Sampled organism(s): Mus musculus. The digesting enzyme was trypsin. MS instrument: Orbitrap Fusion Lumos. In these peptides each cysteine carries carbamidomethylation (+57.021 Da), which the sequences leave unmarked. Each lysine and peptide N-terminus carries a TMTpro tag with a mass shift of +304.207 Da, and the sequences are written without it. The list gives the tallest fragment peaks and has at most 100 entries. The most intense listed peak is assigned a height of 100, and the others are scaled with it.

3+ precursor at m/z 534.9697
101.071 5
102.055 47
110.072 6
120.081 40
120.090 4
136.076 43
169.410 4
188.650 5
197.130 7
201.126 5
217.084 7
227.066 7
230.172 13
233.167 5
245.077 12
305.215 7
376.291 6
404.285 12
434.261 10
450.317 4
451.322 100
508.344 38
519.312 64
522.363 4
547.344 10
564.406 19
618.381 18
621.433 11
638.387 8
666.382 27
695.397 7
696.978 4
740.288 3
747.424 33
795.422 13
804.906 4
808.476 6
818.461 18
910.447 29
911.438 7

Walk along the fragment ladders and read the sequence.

Precursor at m/z 534.9697 and 3+, hence neutral mass 1601.887 Da.

y ladder as read from the C-terminus, with water plus a proton (19.018) as the base:
y1 451.322: +432.304 = K(+304.21)
y2 564.406: +113.084 = L/I
y4 808.476: +244.070 = a gap (could be D + E, or M(+15.99) + P, in either order)
What remains between the final y ion and the whole peptide (MH+)? 794.42 = a gap, left open

b series | from N-terminus | start H+ (1.007):
b1 404.285: +403.278 = V with the terminal +304.21
b2 519.312: +115.027 = D
b3 666.382: +147.070 = F
b4 795.422: +129.040 = E
b5 910.447: +115.025 = D
MH+ minus water minus the last b ion: 674.44 = a gap, left open

From b 910.447, y 564.406 and the neutral mass: 129.05 = E

The matching sequence is VDFEDEIK, which has a calculated mass of 1601.880 Da. The ladders do not distinguish L from I.

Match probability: 99%
Peak assignments: immonium E = 102.055, immonium F = 120.081, internal-ED-28 = 217.084, internal-ED-18 = 227.066, internal-ED = 245.077, cleaved tag = 305.215, a1 = 376.291, b1 = 404.285, y1 = 451.322, b2 = 519.312, y2 = 564.406, a3 = 638.387, b3 = 666.382, b4 = 795.422, y4 = 808.476, b5 = 910.447